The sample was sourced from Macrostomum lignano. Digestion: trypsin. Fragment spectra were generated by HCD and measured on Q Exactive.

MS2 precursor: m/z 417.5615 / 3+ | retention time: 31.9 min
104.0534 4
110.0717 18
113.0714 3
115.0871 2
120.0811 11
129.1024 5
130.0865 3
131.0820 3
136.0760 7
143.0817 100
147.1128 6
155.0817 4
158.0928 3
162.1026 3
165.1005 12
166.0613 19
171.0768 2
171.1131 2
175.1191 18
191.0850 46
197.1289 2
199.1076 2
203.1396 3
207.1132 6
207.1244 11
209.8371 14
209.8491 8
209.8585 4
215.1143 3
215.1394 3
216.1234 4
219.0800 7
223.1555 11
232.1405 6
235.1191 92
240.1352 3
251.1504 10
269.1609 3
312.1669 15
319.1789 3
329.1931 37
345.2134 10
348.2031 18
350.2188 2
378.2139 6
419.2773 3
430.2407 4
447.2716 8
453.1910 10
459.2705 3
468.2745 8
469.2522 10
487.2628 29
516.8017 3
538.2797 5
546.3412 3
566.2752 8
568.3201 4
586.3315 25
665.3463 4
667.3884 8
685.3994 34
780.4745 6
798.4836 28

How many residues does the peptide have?
Residues: 12.

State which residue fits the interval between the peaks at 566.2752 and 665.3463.
The distance between the peaks is 99.0711, which fits the residue mass of valine (V), 99.0684.

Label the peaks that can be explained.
[(175.1191, "y1 +R"), (232.1405, "y2 +G"), (329.1931, "y3 +P"), (165.1005, "y3^2+"), (430.2407, "y4 +T"), (487.2628, "y5 +G"), (586.3315, "y6 +V"), (685.3994, "y7 +V"), (798.4836, "y8 +I"), (468.2745, "y9^2+ +H"), (516.8017, "y10^2+ +P"), (219.0800, "b2 +SM"), (453.1910, "b4 +PH"), (566.2752, "b5 +I"), (665.3463, "b6 +V"), (158.0928, "y1-17"), (215.1143, "y2-17"), (312.1669, "y3-17"), (207.1132, "y4-17^2+"), (469.2522, "y5-18"), (568.3201, "y6-18"), (667.3884, "y7-18"), (780.4745, "y8-18"), (459.2705, "y9-18^2+"), (191.0850, "a2"), (538.2797, "a5"), (155.0817, "internal PG"), (171.1131, "internal TP-28"), (199.1076, "internal TP"), (207.1244, "internal PH-28"), (223.1555, "internal HI-28"), (235.1191, "internal PH"), (251.1504, "internal HI"), (348.2031, "internal PHI"), (350.2188, "internal HIV"), (447.2716, "internal PHIV"), (546.3412, "internal PHIVV"), (104.0534, "imm. M"), (110.0717, "imm. H")]

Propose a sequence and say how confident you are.
SMPHIVVGTPGR (99%)

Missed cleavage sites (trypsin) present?
No.